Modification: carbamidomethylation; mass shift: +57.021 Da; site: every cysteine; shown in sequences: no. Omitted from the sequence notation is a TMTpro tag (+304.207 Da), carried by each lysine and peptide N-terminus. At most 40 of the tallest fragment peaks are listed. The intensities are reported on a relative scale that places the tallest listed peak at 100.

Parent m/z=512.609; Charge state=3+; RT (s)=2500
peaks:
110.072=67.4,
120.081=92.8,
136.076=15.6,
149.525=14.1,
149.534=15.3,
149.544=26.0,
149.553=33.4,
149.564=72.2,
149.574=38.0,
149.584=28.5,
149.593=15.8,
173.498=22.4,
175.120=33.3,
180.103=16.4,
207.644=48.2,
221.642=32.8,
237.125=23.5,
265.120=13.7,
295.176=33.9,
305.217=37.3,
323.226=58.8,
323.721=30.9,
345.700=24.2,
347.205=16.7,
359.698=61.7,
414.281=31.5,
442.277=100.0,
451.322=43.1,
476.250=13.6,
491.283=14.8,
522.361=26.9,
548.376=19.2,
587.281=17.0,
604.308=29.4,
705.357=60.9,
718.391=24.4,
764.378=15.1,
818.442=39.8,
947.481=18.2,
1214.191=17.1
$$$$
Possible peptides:
1) HFEITQETAR (confident, 99%)
Elemental formula: C61[13C]7H107N17[15N]2O21; Calculated mass: 1534.8064 Da; From protein: GEM-interacting protein (Gmip, Q6PGG2); Residues: 934-943; Taxon: Mus musculus; Precursor neutral mass: 1534.805 Da; Order taken from the database: T8-A9
Interpreted peaks: 442.277: b1; 120.081: Imm-F; 110.072: Imm-H; 359.698: b3++; 705.357: y6; 818.442: y7; 305.217: whole tag; 295.176: b2++; 175.120: y1; 221.642: b1++; 414.281: a1; 604.308: y5; 718.391: b3; 947.481: y8; 587.281: y5-NH3; 347.205: y3; 476.250: y4

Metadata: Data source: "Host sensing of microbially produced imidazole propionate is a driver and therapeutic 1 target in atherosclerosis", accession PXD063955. Source organism: Mus musculus. Cleaved with trypsin. MS/MS on Orbitrap Fusion, fragmentation by HCD.